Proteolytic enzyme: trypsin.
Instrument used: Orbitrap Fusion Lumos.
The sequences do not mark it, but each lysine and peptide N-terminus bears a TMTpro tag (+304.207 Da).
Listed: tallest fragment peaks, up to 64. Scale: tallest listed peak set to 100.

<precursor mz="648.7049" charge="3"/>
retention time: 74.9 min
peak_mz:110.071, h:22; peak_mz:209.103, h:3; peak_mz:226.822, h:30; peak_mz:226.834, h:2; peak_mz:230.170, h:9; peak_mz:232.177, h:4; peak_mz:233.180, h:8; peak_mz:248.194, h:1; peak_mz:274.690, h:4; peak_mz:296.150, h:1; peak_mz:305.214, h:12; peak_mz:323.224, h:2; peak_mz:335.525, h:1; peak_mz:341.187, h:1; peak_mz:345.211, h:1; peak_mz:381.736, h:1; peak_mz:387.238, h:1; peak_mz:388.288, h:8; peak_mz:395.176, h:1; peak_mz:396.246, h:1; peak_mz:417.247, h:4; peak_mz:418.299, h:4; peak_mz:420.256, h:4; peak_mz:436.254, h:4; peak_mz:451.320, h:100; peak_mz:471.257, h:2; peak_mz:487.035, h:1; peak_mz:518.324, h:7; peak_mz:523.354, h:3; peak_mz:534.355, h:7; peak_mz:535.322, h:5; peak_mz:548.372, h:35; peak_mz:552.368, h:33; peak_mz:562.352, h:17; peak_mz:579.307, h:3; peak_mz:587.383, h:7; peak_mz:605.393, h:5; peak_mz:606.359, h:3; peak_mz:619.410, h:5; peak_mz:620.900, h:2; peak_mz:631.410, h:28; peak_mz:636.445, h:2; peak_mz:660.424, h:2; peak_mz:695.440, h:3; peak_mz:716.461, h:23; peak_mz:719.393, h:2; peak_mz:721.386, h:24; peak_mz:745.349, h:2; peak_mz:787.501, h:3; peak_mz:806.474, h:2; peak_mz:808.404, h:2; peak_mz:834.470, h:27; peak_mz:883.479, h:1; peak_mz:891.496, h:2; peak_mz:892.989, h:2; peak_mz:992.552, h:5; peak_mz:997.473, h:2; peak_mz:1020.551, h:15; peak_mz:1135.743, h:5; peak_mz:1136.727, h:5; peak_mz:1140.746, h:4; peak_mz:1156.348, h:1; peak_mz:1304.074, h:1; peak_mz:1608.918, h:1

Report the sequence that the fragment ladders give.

The 3+ precursor at m/z 648.7049 corresponds to a neutral mass of 1943.093 Da.

Reading from the C-terminal end, the y series starts at water plus a proton (19.018):
y1 451.320: +432.302 = K(+304.21)
y2 548.372: +97.052 = P
y3 619.410: +71.038 = A
y4 716.461: +97.051 = P
y5 787.501: +71.040 = A
Difference between MH+ and the last y ion: 1156.60 = a gap of unknown composition

From a start of one proton (1.007), the b ions read from the N-terminal end:
b1 436.254: +435.247 = M with the terminal +304.21
b2 535.322: +99.068 = V
b3 606.359: +71.037 = A
b4 721.386: +115.027 = D
b5 834.470: +113.084 = L/I
b6 1020.551: +186.081 = W

From b 1020.551, y 787.501 and the neutral mass: 137.06 = H

The peptide comes out as MVADLWHAPAPK, calculated mass 1943.095 Da. Telling L from I takes more than these masses.

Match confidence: almost certain
Ions assigned: y1 (451.32), y2 (548.37), y2++ (274.69), y3 (619.41), y4 (716.46), y5 (787.50), b1 (436.25), b2 (535.32), b3 (606.36), b4 (721.39), b5 (834.47), b6 (1020.55), b7++ (579.31), a5 (806.47), a6 (992.55), int HA (209.10), imm H (110.07), intact tag (305.21)